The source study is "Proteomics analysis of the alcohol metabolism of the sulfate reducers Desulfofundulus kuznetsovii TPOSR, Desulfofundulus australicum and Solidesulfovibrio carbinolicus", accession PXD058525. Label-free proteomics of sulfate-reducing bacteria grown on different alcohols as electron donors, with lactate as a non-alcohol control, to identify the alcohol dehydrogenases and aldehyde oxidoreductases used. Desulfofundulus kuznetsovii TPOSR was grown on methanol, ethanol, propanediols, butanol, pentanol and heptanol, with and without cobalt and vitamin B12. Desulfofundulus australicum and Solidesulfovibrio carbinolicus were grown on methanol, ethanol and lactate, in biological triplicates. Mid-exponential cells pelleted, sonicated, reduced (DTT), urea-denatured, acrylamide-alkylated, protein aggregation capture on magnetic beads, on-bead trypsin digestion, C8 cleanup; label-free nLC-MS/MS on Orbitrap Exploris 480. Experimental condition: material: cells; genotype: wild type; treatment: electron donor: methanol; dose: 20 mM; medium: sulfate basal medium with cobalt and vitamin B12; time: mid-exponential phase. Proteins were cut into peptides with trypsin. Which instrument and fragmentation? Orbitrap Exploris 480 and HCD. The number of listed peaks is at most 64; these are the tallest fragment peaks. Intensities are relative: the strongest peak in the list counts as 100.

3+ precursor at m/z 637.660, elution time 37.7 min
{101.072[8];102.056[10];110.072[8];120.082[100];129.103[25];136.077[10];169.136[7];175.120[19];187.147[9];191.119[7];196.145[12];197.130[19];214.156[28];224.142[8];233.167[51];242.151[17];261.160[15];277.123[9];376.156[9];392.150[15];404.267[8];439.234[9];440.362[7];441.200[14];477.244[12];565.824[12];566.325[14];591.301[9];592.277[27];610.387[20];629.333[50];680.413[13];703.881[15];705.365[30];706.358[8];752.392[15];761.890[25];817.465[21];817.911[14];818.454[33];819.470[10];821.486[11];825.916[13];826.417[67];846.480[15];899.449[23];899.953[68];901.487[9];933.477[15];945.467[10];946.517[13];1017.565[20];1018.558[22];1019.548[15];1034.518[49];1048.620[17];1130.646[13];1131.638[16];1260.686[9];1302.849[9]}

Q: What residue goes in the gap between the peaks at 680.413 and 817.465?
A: Gap 137.052: histidine (H), residue mass 137.059.

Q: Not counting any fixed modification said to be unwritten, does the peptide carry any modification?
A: No, there is none to report.

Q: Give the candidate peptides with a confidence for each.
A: IFEDFELAEHYLTKR 0.90

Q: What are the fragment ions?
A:
- Imm-E, 102.056
- Imm-H, 110.072
- Imm-F, 120.082
- Imm-Y, 136.077
- y(1)+, 175.120
- a(2)+, 233.167
- b(2)+, 261.160
- int. FED, 392.150
- y(3)+, 404.267
- y(9)++, 565.824
- y(9)++ iso1, 566.325
- y(5)+, 680.413
- y(11)++, 703.881
- y(12)-H2O++, 752.392
- y(6)+, 817.465
- y(13)++, 825.916
- y(14)++, 899.449
- y(7)+, 946.517
- y(8)+, 1017.565
- y(9)+, 1130.646
Probably mixed in: QITDLLDAAGMK [z=2] - b(2)+ 242.151, y(6)+ 592.277, y(7)+ 705.365, y(8)+ 818.454, y(9)+ 933.477